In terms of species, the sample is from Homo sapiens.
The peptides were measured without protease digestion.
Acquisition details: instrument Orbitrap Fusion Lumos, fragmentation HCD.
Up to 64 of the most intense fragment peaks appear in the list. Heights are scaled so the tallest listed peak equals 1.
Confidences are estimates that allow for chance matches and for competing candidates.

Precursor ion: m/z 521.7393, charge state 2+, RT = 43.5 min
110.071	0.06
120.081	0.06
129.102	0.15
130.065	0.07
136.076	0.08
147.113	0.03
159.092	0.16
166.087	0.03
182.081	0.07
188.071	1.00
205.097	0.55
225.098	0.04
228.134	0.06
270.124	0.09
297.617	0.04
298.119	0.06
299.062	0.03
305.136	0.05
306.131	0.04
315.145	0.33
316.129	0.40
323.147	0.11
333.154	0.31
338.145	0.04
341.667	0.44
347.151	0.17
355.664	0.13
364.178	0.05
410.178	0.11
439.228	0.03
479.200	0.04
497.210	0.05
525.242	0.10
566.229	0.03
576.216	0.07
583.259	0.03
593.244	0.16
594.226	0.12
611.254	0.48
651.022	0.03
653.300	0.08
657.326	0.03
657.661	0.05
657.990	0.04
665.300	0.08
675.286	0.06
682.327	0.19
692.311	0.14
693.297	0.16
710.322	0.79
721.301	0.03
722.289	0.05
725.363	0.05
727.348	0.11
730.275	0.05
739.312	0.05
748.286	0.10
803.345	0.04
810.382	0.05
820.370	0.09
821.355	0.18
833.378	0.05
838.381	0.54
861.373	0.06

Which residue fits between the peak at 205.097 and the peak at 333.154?
Measured gap 128.057 versus residue mass 128.059: a match to glutamine (Q).

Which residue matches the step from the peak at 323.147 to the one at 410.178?
They sit 87.031 apart, and that matches serine (S) (residue mass 87.032).

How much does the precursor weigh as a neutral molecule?
Using (m/z − 1.00728) × 2, the mass is 1041.464 Da.

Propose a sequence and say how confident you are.
GQHSSNVQW
Posterior probability: 0.98

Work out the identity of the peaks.
- 110.071: immonium H
- 159.092: immonium W
- 205.097: y1
- 225.098: internal HS
- 228.134: internal VQ
- 297.617: b6-NH3++
- 305.136: b3-H2O
- 306.131: b6++
- 315.145: y2-H2O
- 316.129: y2-NH3
- 323.147: b3
- 333.154: y2
- 347.151: b7-NH3++
- 355.664: b7++
- 410.178: b4
- 479.200: b5-H2O
- 497.210: b5
- 583.259: a6
- 593.244: b6-H2O
- 594.226: b6-NH3
- 611.254: b6
- 682.327: a7
- 692.311: b7-H2O
- 693.297: b7-NH3
- 710.322: b7
- 810.382: a8
- 820.370: b8-H2O
- 821.355: b8-NH3
- 838.381: b8

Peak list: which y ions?
y1 and y2.

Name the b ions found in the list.
b3, b4, b5, b6, b7 and b8.

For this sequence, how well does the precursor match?
The calculated m/z comes out at 521.7387, for an error of +1.2 ppm.

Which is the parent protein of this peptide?
E3 SUMO-protein ligase RanBP2 (RANBP2, P49792), residues 301 to 309.